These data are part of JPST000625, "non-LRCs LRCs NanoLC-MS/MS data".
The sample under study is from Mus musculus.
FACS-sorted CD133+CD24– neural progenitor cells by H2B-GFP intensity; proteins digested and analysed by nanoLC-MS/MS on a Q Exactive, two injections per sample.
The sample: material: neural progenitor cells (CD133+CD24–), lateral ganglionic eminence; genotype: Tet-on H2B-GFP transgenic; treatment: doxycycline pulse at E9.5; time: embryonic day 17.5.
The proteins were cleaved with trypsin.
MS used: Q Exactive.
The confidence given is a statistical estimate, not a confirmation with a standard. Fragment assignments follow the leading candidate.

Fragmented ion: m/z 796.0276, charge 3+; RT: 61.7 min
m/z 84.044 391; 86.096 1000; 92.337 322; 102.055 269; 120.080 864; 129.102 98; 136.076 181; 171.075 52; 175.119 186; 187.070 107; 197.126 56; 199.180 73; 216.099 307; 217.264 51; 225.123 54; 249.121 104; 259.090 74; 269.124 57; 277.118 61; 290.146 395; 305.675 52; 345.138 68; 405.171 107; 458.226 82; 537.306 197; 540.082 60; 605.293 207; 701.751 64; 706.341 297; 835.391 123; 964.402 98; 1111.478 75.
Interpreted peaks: 175.12 [y1+], 290.15 [y2+], 405.17 [y3+], 605.29 [y5+], 706.34 [y6+], 835.39 [y7+], 1111.48 [y9+], 216.10 [b2+], 345.14 [b3+], 458.23 [b4+], 187.07 [GE internal], 277.12 [EF internal], 84.04 [imm(E-H2O)], 86.10 [imm(L/I)], 102.06 [imm(E)], 120.08 [imm(F)]
Leading candidate: NTEINFQLGEEFEETSIDDR [high]
Calculated mass: 2385.0608 Da
Backbone bonds with an ion: 10 of 19
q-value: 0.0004
Protein match: Fatty acid-binding protein, brain (Fabp7, P51880)
Location: 60-79
Protein's organism: Mus musculus